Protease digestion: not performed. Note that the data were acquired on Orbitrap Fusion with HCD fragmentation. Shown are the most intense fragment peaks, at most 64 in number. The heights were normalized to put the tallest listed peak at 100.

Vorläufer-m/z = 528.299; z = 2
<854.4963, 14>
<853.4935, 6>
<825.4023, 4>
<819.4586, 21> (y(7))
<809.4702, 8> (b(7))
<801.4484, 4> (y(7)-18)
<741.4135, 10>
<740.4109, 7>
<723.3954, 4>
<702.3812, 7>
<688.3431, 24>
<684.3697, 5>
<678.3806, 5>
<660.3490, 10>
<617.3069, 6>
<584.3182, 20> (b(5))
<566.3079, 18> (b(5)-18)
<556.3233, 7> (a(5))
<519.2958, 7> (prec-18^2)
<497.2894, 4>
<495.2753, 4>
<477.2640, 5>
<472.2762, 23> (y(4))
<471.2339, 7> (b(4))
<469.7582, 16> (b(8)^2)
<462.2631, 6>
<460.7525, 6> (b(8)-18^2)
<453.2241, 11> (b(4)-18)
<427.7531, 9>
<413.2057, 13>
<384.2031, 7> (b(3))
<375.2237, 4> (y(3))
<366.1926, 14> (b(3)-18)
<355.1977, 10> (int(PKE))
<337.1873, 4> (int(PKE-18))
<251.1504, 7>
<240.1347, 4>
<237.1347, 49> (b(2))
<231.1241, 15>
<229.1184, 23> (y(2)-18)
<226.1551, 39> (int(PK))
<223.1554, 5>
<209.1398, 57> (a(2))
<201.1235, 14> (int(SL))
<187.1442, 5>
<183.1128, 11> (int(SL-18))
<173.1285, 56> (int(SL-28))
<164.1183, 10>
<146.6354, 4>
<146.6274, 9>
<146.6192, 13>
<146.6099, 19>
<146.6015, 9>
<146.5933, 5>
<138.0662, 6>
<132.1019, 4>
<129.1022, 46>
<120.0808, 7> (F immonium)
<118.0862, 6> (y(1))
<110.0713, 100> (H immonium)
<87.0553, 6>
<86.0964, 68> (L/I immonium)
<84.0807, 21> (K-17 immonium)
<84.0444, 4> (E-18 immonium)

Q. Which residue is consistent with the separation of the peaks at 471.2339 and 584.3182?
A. For a gap of 113.0843, the match is leucine or isoleucine (L/I), with residue mass 113.0841.

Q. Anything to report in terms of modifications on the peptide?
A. Nope.

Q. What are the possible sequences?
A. HVFSLPKEV
Confidence: confident
Also possible: none found

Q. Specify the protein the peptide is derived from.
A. Lysophosphatidylcholine acyltransferase 2 (LPCAT2, Q7L5N7), residues 510 to 518.

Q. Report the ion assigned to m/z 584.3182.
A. m/z 584.3182 = b(5); the first 5 residues (HVFSL), charge 1+.

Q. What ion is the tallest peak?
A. m/z 110.0713 is due to H immonium, that is, the immonium ion of histidine.

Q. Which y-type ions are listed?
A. y1, y3, y4 and y7.